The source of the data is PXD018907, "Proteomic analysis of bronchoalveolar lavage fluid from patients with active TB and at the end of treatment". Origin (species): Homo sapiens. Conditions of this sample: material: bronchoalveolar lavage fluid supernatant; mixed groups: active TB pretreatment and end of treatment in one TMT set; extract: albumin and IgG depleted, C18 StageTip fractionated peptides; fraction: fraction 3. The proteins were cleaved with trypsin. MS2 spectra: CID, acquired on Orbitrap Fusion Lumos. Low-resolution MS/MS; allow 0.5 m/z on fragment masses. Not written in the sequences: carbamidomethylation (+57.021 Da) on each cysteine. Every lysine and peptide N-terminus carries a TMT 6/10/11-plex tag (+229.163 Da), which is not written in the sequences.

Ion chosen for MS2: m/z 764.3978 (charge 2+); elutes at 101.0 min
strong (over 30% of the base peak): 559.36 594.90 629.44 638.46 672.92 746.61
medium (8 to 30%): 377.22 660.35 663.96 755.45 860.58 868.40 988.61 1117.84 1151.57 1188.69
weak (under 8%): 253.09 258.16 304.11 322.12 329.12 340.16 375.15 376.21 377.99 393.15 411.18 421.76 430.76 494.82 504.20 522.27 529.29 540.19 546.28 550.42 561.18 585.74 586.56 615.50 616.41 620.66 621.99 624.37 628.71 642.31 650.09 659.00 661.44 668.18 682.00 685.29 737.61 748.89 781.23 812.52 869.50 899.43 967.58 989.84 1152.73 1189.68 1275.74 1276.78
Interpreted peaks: 253.09 (y2), 340.16 (y3), 411.18 (y4), 540.19 (y5), 668.18 (y6), 868.40 (y8), 1151.57 (y11), 377.22 (b1), 561.18 (b3), 660.35 (b4), 860.58 (b6), 988.61 (b7), 1117.84 (b8), 1188.69 (b9), 1275.74 (b10), 642.31 (b4-H2O), 755.45 (precursor-H2O^2), 661.44 (b4 iso1), 869.50 (y8 iso1), 1152.73 (y11 iso1), 1189.68 (b9 iso1), 1276.78 (b10 iso1)
Leading candidate: FPSVSLQEASSF
ID confidence: secure, 99%
Next best: none
Modifications: only the fixed ones; Elemental formula: C67[13C]4H107N14[15N]O22; Monoisotopic mass: 1526.7820 Da; Error: -0.6 ppm; Share of listed intensity explained: 28%; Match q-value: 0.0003; Taxon: Homo sapiens; Observed mass: 1526.781 Da; Stretches of unproven order: P2-S3, S5-L6, S11-F12